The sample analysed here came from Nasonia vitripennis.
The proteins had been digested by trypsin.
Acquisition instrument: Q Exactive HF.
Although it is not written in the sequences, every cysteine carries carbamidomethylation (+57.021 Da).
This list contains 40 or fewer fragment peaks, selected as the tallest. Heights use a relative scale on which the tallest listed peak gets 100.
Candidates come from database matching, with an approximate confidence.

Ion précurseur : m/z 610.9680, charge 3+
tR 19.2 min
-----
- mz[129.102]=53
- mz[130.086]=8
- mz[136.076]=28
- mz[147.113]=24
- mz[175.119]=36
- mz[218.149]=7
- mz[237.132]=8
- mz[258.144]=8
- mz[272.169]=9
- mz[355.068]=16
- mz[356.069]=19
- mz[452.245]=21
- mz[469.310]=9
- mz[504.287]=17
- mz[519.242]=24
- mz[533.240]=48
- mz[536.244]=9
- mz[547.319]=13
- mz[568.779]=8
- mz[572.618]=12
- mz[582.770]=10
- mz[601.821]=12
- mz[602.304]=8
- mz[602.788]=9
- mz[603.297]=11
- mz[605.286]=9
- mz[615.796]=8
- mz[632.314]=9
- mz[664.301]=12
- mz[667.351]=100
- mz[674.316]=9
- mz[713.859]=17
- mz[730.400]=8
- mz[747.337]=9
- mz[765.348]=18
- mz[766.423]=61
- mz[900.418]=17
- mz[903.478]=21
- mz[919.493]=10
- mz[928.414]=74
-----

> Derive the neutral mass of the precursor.
Multiplying (m/z − 1.00728) by 3 gives a neutral mass of 1829.882 Da.

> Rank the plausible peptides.
DRTQYTYHVYSNKR
Estimated probability: 0.99

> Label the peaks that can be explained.
m/z 136.076: Imm-Y
m/z 175.119: y1
m/z 237.132: internal HV
m/z 452.245: y7++
m/z 504.287: y4
m/z 533.240: b8++
m/z 582.770: b9++
m/z 605.286: parent-NH3+++
m/z 664.301: b5
m/z 667.351: y5
m/z 747.337: b6-H2O
m/z 765.348: b6
m/z 766.423: y6
m/z 900.418: a7
m/z 903.478: y7
m/z 928.414: b7

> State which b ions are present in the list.
b5, b6, b7, b8 and b9.

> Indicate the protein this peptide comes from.
Apolipophorins (100120378, A0A7M7G5E8), residues 2133 to 2146.